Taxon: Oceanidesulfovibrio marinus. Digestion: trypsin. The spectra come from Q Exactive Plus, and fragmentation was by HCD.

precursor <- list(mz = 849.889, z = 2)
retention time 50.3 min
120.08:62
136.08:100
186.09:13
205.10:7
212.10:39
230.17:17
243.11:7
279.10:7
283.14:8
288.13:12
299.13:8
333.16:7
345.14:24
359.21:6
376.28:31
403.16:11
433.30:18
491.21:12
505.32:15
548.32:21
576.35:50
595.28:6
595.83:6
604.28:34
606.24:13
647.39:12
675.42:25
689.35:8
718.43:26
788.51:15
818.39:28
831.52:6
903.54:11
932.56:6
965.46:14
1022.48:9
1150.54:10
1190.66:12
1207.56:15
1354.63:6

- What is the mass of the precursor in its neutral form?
  By the relation M = (m/z − 1.00728) × 2, M is 1697.763 Da.

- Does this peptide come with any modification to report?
  Yes, modified as follows: a TMT 6/10/11-plex tag on the N-terminus and carbamidomethylation on C4.

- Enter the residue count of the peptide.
  12 residues in total.

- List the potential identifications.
  [TMT6plex]-ELGC[Carbamidomethyl]EFGQGFYY 99%

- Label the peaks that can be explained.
  120.08: imm F, 136.08: imm Y, 230.17: cleaved tag, 243.11: int. GQG, 333.16: int. FGQ, 345.14: y2, 359.21: b1, 689.35: b4, 818.39: b5, 965.46: b6, 1022.48: b7, 1150.54: b8, 1207.56: b9, 1354.63: b10

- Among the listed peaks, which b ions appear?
  b1, b4, b5, b6, b7, b8, b9 and b10.